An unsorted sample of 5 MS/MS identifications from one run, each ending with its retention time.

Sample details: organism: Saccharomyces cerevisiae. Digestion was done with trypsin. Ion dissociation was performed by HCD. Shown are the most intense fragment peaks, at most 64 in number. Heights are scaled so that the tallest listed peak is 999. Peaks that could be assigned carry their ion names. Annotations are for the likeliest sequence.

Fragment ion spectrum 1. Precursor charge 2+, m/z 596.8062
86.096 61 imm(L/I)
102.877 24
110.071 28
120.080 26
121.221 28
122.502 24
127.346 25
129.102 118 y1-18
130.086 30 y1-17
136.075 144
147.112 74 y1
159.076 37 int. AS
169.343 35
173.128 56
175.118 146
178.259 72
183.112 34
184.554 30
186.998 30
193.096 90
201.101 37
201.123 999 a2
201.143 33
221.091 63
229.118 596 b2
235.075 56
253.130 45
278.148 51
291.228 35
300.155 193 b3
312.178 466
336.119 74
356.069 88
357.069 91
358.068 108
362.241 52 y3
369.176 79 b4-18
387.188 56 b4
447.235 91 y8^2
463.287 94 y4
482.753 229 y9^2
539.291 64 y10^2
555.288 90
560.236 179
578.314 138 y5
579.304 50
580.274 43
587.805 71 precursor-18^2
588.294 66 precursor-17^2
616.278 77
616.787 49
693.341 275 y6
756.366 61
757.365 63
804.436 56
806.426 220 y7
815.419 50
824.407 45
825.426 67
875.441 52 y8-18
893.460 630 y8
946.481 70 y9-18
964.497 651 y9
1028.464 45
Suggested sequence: DLASLDDTSKK - very strong
Elution time: 60.0 minutes

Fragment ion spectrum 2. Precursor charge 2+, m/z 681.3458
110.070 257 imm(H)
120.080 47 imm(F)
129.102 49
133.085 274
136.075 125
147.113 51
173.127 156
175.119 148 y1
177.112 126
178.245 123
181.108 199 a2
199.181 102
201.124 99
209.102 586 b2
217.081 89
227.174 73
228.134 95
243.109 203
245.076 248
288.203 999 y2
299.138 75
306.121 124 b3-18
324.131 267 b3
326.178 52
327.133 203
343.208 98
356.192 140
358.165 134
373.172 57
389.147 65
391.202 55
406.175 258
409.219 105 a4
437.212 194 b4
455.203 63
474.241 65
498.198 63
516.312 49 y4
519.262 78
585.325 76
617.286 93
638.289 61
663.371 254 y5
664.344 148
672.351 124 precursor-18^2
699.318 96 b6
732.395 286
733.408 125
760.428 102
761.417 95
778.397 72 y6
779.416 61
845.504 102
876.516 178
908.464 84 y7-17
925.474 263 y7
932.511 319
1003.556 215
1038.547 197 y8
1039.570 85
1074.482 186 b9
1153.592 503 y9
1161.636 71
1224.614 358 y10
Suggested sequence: HADIFDFIDIR - very strong
Elution time: 105.8 minutes

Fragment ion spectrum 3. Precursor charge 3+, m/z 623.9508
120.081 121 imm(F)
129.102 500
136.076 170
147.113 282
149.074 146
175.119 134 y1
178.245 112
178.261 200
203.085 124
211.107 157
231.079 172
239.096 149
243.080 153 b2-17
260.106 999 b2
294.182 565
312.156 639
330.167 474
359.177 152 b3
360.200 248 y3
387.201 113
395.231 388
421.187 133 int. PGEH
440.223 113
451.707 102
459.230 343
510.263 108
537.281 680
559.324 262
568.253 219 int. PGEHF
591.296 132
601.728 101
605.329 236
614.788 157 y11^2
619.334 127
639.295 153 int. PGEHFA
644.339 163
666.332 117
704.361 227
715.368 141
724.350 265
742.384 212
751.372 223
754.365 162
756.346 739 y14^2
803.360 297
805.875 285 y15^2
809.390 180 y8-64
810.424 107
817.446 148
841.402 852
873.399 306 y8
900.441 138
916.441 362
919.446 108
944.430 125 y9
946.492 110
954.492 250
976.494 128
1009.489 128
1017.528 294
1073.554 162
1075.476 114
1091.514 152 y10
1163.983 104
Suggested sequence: MQVPGEHFAPM[+15.9949]GPN[+0.9840]GQR - strong
Elution time: 70.2 minutes

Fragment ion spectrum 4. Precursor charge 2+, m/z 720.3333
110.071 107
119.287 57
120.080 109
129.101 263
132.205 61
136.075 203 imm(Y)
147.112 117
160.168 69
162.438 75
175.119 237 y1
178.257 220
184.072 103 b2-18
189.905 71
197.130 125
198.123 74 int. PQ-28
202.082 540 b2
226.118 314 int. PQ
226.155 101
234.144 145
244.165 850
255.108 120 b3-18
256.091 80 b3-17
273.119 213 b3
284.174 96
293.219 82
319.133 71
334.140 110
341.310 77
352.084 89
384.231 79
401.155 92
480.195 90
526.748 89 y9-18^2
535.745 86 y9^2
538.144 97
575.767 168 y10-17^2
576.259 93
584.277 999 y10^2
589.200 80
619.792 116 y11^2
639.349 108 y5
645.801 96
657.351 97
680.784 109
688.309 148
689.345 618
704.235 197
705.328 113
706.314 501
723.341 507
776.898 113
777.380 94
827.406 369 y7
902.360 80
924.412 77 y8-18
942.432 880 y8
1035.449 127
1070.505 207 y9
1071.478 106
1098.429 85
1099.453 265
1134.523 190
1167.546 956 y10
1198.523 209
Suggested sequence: NSAPQN[+0.9840]GMSYTIR - very strong
Elution time: 68.7 minutes

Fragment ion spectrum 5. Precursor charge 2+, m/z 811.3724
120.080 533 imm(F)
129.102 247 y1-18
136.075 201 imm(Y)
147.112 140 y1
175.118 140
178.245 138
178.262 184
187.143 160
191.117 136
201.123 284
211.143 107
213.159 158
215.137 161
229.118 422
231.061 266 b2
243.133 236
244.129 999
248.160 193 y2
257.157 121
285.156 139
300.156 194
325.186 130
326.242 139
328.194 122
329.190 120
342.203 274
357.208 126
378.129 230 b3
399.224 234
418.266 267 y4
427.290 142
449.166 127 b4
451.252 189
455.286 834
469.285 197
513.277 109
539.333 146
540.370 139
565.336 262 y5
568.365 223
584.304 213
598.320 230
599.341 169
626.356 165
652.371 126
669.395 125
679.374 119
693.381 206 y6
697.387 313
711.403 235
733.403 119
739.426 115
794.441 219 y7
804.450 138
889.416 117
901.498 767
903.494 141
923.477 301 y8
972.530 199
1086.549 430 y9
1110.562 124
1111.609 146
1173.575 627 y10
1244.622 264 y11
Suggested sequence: N[+0.9840]DFASYETQFGITK - very strong
Elution time: 96.4 minutes